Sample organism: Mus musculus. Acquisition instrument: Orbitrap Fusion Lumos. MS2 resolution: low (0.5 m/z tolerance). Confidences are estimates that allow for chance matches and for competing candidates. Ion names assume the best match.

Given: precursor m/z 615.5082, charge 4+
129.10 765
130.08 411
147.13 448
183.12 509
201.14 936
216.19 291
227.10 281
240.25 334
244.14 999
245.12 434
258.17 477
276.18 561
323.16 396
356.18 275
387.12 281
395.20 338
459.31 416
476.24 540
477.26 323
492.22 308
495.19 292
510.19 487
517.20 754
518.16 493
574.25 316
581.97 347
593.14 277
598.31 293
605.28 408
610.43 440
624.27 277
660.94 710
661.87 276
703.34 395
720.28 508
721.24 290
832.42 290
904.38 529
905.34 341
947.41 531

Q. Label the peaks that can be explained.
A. 147.13 -> y1 +K, 244.14 -> y2 +P, 459.31 -> y4 +SK, 574.25 -> y5 +D, 703.34 -> y6 +E, 832.42 -> y7 +E, 947.41 -> y8 +D, 581.97 -> y10++ +SQ, 610.43 -> y11++ +G, 660.94 -> y12++ +T, 492.22 -> b8++, 227.10 -> y2-NH3, 593.14 -> b5-NH3, 129.10 -> y1-H2O or b2++

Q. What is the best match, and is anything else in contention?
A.
#1 QKS[Phospho]DAEEDGVTGSQDEEDSKPK [0.98]

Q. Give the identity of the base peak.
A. The ion observed at m/z 244.14 is y2. It represents the last 2 residues (PK), charge 1+.